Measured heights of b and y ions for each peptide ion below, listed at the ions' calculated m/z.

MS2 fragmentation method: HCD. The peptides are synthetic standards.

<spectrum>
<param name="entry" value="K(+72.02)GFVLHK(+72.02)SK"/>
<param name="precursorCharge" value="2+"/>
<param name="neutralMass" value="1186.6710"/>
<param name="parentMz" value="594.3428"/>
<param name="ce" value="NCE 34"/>
<productMz>147.113 234.145 258.145 392.240 405.213 434.261 465.774 477.774 494.285 504.282 571.320 617.366 684.404 754.425 783.472 930.541 954.541 987.562 1041.573</productMz>
<h>19 26 53 3 100 58 9 2 9 15 71 3 66 33 41 34 10 58 6</h>
<label>"y1" "y2" "b2" "y6++" "b3" "y3" "y7++" "b7++" "y8++" "b4" "y4" "b5" "y5" "b6" "y6" "y7" "b7" "y8" "b8"</label>
</spectrum>

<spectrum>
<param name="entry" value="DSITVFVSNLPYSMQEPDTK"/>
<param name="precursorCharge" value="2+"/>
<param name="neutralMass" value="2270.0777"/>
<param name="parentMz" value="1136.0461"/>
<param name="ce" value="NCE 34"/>
<productMz>147.113 203.066 248.160 316.150 417.198 460.240 516.266 589.283 717.341 848.382 935.414 1076.562 1195.530 1308.614 1509.689 1608.757</productMz>
<h>10 19 41 18 21 100 7 14 16 16 23 8 96 15 22 8</h>
<label>"y1" "b2" "y2" "b3" "b4" "y4" "b5" "y5" "y6" "y7" "y8" "b10" "y10" "y11" "y13" "y14"</label>
</spectrum>

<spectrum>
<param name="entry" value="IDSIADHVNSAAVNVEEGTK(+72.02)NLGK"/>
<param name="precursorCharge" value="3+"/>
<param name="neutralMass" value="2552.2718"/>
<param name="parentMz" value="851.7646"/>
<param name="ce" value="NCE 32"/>
<productMz>147.113 204.134 229.118 316.150 317.218 395.227 431.261 562.273 573.804 597.791 615.298 631.377 647.325 704.347 732.425 752.357 753.881 789.446 794.912 851.426 901.468 918.489 965.469 969.998 1047.532 1052.501 1119.572 1123.538 1146.600 1194.575 1220.601 1260.643 1293.643 1359.711 1407.686 1430.749 1506.755 1588.818</productMz>
<h>7 10 11 7 5 1 9 8 1 8 2 3 3 3 4 3 6 15 1 100 2 11 4 2 20 4 2 6 3 11 1 9 4 1 5 2 3 1</h>
<label>"y1" "y2" "b2" "b3" "y3" "y7++" "y4" "b11++" "y10++" "b12++" "b6" "y5" "b13++" "b14++" "y6" "b7" "b15++" "y7" "y15++" "b8" "y17++" "y8" "b9" "y18++" "y9" "b10" "y21++" "b11" "y10" "b12" "y23++" "y11" "b13" "y12" "b14" "y13" "b15" "y15"</label>
</spectrum>

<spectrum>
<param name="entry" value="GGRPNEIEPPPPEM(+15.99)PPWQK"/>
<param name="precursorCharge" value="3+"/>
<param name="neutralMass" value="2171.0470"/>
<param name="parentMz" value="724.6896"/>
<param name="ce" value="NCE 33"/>
<productMz>147.113 271.151 275.171 306.148 362.690 427.212 461.251 475.738 482.247 514.747 524.265 563.273 572.791 611.290 611.800 655.356 660.326 724.374 802.392 853.416 931.434 949.449 950.469 951.459 1028.487 1029.509 1047.522 1125.540 1222.593 1319.645</productMz>
<h>9 5 3 3 2 5 1 9 2 2 17 28 3 24 26 25 34 32 5 100 1 2 14 6 16 8 3 33 11 7</h>
<label>"y1" "b3" "y2" "b6++" "b7++" "b8++" "y3" "b9++" "b5" "y8++" "b10++" "y9++" "b11++" "b6" "y10++" "y5" "y11++" "b7" "y6" "b8" "y7" "b17++" "b9" "y16++" "y8" "y17++" "b10" "y9" "y10" "y11"</label>
</spectrum>

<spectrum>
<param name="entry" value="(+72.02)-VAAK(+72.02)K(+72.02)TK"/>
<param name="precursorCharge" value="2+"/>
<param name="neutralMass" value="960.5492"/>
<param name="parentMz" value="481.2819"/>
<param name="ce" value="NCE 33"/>
<productMz>147.113 172.097 243.134 248.160 314.171 324.700 360.219 395.737 448.277 514.287 648.393 719.430 790.467</productMz>
<h>27 76 44 21 8 15 25 14 63 2 87 77 100</h>
<label>"y1" "b1" "b2" "y2" "b3" "y4++" "y5++" "y6++" "y3" "b4" "y4" "y5" "y6"</label>
</spectrum>

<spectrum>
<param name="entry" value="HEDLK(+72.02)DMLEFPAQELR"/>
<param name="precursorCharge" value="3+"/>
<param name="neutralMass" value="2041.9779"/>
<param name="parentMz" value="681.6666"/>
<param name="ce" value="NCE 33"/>
<productMz>175.119 267.109 288.203 348.172 357.201 382.136 405.685 417.246 430.735 471.205 495.220 545.304 592.269 616.341 695.336 713.394 810.363 860.462 941.403 953.467 989.505 1054.487 1102.589 1183.530 1233.630 1330.598 1348.657</productMz>
<h>9 5 12 4 28 6 19 5 5 1 11 9 1 21 9 100 57 36 42 1 29 16 7 23 1 3 1</h>
<label>"y1" "b2" "y2" "b5++" "y6++" "b3" "b6++" "y3" "y7++" "b7++" "b4" "y4" "b9++" "y5" "b5" "y6" "b6" "y7" "b7" "y15++" "y8" "b8" "y9" "b9" "y10" "b10" "y11"</label>
</spectrum>

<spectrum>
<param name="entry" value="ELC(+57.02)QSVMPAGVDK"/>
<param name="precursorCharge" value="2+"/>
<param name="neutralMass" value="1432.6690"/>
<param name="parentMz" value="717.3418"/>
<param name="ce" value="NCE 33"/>
<productMz>147.113 243.134 262.140 403.165 418.230 489.267 531.223 586.320 596.278 618.255 717.360 816.428 903.460 1031.519 1191.550</productMz>
<h>11 6 18 8 17 7 1 100 3 2 84 21 44 12 10</h>
<label>"y1" "b2" "y2" "b3" "y4" "y5" "b4" "y6" "y11++" "b5" "y7" "y8" "y9" "y10" "y11"</label>
</spectrum>

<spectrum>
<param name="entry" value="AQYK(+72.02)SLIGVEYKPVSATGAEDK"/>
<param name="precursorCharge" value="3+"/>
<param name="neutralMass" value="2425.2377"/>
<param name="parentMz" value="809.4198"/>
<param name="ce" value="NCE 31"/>
<productMz>147.113 200.103 262.140 282.145 363.166 382.203 391.182 439.217 462.219 487.743 519.241 551.791 563.282 620.289 650.314 691.326 697.844 747.378 763.398 775.888 778.358 832.430 868.467 876.483 877.426 888.973 903.985 932.489 933.504 974.479 1032.547 1102.574 1114.078 1161.615 1265.637 1394.680 1493.748 1550.770 1663.854 1863.970</productMz>
<h>10 100 16 1 16 3 7 2 2 3 6 2 6 9 4 5 3 2 2 32 14 14 1 3 4 14 1 38 19 70 12 9 20 1 6 5 1 9 1 1</h>
<label>"y1" "b2" "y2" "b4++" "b3" "b6++" "y3" "y9++" "y4" "y10++" "y5" "y11++" "b4" "y6" "b5" "y7" "y13++" "y14++" "b6" "y15++" "y8" "y16++" "b15++" "b7" "y9" "y17++" "b16++" "y18++" "b8" "y10" "y19++" "y11" "y20++" "b10" "y12" "y13" "y14" "y15" "y16" "y18"</label>
</spectrum>

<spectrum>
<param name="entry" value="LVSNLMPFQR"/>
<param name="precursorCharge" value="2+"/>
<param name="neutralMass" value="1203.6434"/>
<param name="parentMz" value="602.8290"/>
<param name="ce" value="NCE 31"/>
<productMz>175.119 213.160 300.192 414.235 450.246 527.319 547.299 658.359 678.339 791.423 905.466 992.498 1091.567</productMz>
<h>61 50 12 8 4 10 92 1 75 23 16 100 5</h>
<label>"y1" "b2" "b3" "b4" "y3" "b5" "y4" "b6" "y5" "y6" "y7" "y8" "y9"</label>
</spectrum>

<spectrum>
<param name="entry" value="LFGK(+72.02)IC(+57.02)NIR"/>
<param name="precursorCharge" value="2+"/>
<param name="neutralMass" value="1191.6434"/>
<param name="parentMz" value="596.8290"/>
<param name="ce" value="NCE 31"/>
<productMz>175.119 261.160 288.203 316.194 402.246 466.753 518.297 631.381 875.477 932.498</productMz>
<h>66 8 12 1 4 1 48 100 1 3</h>
<label>"y1" "b2" "y2" "b5++" "y3" "y7++" "b4" "b5" "y6" "y7"</label>
</spectrum>

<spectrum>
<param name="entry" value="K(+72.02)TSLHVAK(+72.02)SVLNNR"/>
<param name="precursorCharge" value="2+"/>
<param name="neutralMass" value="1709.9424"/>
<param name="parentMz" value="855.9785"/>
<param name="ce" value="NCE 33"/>
<productMz>175.119 289.162 302.171 389.203 403.205 502.287 505.287 516.289 548.803 605.339 615.357 639.346 661.881 702.389 705.397 738.414 755.920 809.452 902.505 973.543 1009.568 1072.611 1195.668 1209.670 1308.752 1322.754 1409.786 1510.834</productMz>
<h>16 6 13 22 10 4 3 13 2 26 9 35 4 28 3 22 8 9 23 100 6 66 3 51 3 7 14 3</h>
<label>"y1" "y2" "b2" "b3" "y3" "b4" "b8++" "y4" "b9++" "y10++" "y5" "b5" "y11++" "y6" "y12++" "b6" "y13++" "b7" "y7" "y8" "b8" "y9" "b10" "y10" "b11" "y11" "y12" "y13"</label>
</spectrum>

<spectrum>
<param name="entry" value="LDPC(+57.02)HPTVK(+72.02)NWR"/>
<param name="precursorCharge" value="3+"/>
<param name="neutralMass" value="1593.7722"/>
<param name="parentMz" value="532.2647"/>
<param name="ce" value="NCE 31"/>
<productMz>175.119 181.103 229.118 361.198 387.716 438.240 460.718 475.241 486.767 555.296 675.357 720.313 774.426 821.361 875.473 920.429 972.526 1109.585</productMz>
<h>45 4 73 13 1 3 1 13 23 40 20 9 14 1 16 2 100 20</h>
<label>"y1" "y2++" "b2" "y2" "y5++" "y6++" "b8++" "y3" "y7++" "y8++" "y4" "b6" "y5" "b7" "y6" "b8" "y7" "y8"</label>
</spectrum>

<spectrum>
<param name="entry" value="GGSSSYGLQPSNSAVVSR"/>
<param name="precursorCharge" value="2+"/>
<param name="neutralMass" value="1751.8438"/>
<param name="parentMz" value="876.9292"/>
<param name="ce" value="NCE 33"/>
<productMz>175.119 202.082 262.151 361.219 460.288 531.325 819.432 916.485 1044.543 1157.627 1214.649 1377.712 1464.744</productMz>
<h>7 2 5 7 2 2 3 100 25 10 26 9 2</h>
<label>"y1" "b3" "y2" "y3" "y4" "y5" "y8" "y9" "y10" "y11" "y12" "y13" "y14"</label>
</spectrum>